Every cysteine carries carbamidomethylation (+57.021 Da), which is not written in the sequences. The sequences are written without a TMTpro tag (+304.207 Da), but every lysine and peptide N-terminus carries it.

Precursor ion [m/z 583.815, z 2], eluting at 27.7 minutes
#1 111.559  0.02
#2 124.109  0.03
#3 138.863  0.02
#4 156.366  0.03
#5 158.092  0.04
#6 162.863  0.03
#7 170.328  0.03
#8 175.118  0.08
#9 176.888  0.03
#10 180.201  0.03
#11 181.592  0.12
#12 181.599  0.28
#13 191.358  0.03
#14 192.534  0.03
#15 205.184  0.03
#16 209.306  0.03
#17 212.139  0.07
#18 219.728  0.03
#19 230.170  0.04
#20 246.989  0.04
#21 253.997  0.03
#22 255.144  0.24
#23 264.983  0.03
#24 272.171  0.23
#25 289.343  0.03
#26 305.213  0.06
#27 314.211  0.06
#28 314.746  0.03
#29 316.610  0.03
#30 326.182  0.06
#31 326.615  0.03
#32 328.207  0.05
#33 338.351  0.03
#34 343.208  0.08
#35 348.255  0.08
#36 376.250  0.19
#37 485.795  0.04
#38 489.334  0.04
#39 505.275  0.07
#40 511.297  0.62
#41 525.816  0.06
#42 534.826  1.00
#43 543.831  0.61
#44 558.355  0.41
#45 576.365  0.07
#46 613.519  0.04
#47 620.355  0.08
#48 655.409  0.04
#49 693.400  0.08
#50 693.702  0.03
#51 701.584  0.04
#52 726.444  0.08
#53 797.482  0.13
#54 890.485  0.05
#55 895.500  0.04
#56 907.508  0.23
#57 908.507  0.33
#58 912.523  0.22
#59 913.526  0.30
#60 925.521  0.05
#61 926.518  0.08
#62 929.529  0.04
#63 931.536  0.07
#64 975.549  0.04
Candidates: {"ALS(+79.97)PAAPR": "high, 99%"}
Modifications: phosphorylation on S3; Elemental formula: C42[13C]7H85N12[15N]2O16P; Calculated monoisotopic mass: 1165.6181 Da; Cleavages seen: 6 of 7; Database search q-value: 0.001; Source protein: GAS2-like protein 1 (Gas2l1, Q8JZP9); Species: Mus musculus; Residues the ladder does not order: P4-A5
Explained peaks: 158.092 is y1-NH3, 175.118 is y1, 255.144 is y2-NH3, 272.171 is y2, 305.213 is whole tag, 326.182 is y3-NH3, 343.208 is y3, 348.255 is a1, 376.250 is b1, 489.334 is b2, 511.297 is y5, 534.826 is prec-H3PO4^2+, 558.355 is b3-H3PO4, 655.409 is b4-H3PO4, 693.400 is y7-H3PO4, 726.444 is b5-H3PO4, 797.482 is b6-H3PO4

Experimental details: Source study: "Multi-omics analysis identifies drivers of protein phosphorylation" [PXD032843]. The origin of the sample is Mus musculus. Sample details: strain: Collaborative Cross strains (mixed in multiplex); material: heart; treatment: fasted 6 hours; extract: Fe-NTA phosphopeptide enrichment; multiplexed samples: male and female mice of 58 Collaborative Cross strains plus pooled reference. Proteins were proteolysed with trypsin. The fragments were produced by HCD.